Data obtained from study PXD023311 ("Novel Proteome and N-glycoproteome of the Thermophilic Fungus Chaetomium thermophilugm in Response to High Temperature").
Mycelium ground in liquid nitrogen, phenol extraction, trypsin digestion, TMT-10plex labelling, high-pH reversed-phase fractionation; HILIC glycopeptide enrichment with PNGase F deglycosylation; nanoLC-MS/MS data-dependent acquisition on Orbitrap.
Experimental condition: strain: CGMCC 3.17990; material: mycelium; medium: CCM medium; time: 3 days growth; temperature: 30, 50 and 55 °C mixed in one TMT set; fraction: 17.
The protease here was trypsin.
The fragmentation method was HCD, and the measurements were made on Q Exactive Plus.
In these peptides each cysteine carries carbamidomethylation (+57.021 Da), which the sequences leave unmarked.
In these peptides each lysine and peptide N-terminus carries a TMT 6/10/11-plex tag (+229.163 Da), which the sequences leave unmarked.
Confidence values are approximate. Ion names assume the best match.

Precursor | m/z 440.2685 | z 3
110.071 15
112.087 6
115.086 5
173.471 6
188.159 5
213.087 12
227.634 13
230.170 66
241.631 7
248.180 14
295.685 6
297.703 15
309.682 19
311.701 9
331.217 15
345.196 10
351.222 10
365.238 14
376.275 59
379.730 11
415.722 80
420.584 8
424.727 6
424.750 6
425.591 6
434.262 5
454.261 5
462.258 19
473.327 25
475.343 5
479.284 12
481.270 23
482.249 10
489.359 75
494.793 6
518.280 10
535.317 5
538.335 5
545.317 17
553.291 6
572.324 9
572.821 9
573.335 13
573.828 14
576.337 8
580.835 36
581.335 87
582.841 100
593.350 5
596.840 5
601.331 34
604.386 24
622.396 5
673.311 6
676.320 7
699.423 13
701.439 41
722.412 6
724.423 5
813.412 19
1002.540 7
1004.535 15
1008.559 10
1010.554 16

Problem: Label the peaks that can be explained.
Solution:
m/z 112.09: immonium R-NH3
m/z 230.17: cleaved tag
m/z 309.68: b3^2+
m/z 331.22: b1
m/z 351.22: y4^2+
m/z 376.28: y1
m/z 415.72: b5^2+
m/z 434.26: precursor-H2O^3+
m/z 462.26: b2
m/z 489.36: y2
m/z 494.79: y6^2+
m/z 601.33: b3-NH3
m/z 604.39: y3
m/z 701.44: y4
m/z 813.41: b5-NH3

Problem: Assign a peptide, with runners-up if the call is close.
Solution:
1. TMRPDLK (confident)

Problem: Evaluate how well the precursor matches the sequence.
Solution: Theoretical m/z = 440.2688, thus error = -0.6 ppm.

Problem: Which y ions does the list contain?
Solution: y1, y2, y3, y4 and y6.